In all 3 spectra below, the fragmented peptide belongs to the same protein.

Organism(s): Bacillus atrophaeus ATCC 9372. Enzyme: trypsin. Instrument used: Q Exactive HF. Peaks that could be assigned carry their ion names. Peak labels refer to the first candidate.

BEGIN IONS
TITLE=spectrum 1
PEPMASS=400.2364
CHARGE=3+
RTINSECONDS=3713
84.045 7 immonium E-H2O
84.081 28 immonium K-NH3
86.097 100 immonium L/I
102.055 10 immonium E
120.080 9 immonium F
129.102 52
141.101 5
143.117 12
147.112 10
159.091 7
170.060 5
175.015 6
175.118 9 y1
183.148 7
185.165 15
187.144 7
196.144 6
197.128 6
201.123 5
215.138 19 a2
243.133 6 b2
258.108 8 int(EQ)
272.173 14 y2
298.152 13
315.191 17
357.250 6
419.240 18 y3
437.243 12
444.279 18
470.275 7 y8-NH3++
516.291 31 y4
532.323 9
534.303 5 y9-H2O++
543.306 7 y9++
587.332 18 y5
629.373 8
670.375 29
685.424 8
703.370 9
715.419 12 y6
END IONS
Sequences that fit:
  LEQIKAPFPR [confident]

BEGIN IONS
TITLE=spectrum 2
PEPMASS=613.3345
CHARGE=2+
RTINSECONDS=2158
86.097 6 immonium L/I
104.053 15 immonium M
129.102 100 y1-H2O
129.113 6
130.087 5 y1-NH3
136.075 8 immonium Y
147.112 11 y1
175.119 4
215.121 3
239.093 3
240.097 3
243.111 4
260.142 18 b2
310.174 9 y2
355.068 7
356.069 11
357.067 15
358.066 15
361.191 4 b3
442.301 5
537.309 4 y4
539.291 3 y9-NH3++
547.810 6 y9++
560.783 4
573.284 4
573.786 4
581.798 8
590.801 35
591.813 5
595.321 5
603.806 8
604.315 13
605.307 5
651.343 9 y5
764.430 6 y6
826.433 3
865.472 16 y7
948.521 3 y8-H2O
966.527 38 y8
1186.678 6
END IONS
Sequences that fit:
  MKTTINQVYK [confident]

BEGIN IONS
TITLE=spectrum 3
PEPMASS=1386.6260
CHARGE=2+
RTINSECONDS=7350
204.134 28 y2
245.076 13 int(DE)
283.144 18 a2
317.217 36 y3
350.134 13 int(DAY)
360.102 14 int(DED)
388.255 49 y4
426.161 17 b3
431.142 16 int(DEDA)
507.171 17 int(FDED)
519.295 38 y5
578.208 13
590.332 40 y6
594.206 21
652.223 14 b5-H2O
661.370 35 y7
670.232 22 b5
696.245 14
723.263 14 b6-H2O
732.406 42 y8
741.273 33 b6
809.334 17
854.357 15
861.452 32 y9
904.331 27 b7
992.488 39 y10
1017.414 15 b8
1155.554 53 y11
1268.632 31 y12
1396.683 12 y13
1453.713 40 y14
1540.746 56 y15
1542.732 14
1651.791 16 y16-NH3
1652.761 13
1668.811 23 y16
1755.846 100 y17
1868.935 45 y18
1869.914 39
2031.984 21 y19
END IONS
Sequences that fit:
  YFDEDAYLSQSGQLYMEAAAMALGK [confident]

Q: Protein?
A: Asparagine--tRNA ligase (asnC, A0ABN3Z9H5).

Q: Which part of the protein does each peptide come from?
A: MKTTINQVYK (1-10), YFDEDAYLSQSGQLYMEAAAMALGK (173-197), LEQIKAPFPR (267-276).

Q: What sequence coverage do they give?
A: 45 of its 430 residues (10%).